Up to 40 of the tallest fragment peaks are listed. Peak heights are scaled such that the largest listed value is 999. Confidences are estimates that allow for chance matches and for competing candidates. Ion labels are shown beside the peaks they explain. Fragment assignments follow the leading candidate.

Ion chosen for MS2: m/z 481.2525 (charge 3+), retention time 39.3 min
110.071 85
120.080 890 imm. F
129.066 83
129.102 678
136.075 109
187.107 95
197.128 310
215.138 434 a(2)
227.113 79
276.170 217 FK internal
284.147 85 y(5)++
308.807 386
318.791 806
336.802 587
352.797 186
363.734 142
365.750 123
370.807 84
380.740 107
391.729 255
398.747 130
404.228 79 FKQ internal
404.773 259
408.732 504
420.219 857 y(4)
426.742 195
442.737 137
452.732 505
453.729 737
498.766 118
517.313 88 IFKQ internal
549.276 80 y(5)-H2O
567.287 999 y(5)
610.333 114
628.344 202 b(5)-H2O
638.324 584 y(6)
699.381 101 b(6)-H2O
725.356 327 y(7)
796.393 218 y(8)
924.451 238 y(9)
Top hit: EIFKQASAFSRAS [0.99]
Monoisotopic mass: 1440.7361 Da; Precursor error: -0.3 ppm; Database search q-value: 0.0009; Protein: Transforming growth factor-beta-induced protein ig-h3 (TGFBI, Q15582); Position in protein: 652-664; Neutral mass: 1440.736 Da

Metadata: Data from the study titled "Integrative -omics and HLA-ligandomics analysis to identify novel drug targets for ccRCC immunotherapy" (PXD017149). Sample: Homo sapiens. Note that the peptides were measured with no protease digestion. Peptides were fragmented with HCD and the spectra were recorded on LTQ Orbitrap.